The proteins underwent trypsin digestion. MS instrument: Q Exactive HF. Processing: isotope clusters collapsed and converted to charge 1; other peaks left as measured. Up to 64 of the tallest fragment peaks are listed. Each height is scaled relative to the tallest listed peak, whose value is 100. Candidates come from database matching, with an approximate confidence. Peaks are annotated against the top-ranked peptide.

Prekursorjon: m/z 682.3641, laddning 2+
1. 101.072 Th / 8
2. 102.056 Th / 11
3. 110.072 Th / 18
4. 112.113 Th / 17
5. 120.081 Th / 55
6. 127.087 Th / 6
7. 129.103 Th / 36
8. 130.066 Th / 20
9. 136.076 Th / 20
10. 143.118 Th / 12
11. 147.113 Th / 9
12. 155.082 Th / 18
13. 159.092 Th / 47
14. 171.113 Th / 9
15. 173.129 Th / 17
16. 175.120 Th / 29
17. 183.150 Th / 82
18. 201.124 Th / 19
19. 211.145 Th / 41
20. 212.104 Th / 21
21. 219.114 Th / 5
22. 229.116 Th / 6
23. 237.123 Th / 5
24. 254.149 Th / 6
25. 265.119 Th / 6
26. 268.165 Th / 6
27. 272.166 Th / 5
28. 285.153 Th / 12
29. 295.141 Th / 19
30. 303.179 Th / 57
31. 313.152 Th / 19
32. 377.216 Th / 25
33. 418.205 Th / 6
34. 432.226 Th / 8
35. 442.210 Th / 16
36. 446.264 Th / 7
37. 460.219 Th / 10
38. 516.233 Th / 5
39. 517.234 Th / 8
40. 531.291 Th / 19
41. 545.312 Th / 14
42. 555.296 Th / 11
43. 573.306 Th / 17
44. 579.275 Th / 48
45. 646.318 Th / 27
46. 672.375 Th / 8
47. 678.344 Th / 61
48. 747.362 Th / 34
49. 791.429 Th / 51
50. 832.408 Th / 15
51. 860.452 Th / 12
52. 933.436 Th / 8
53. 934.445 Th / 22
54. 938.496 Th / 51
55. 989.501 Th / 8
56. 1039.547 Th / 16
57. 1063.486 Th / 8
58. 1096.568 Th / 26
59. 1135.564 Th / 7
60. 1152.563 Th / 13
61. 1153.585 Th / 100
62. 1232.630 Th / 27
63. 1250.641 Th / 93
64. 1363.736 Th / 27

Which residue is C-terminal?
The residue is arginine (R).

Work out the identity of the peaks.
175.12 -> y1, 377.22 -> y3, 579.28 -> y5, 678.34 -> y6, 791.43 -> y7, 938.50 -> y8, 1039.55 -> y9, 1096.57 -> y10, 1153.59 -> y11, 1250.64 -> y12, 211.15 -> b2, 268.17 -> b3, 573.31 -> b6, 1232.63 -> y12-H2O, 555.30 -> b6-H2O, 183.15 -> a2, 545.31 -> a6, 127.09 -> PG-CO internal, 155.08 -> PG internal, 212.10 -> PGG internal, 313.15 -> PGGT internal, 460.22 -> PGGTF internal, 120.08 -> F immonium

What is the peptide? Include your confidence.
  LPGGTFLVSDTTR (prob. 0.99)

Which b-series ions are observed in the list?
b2, b3 and b6.

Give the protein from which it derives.
Thiol-disulfide oxidoreductase YkuV (ykuV, A0ABY3Z2H3), residues 191 to 203.

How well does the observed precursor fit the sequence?
By calculation the m/z is 682.3644, which means an error of -0.5 ppm.

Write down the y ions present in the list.
y1, y3, y5, y6, y7, y8, y9, y10, y11 and y12.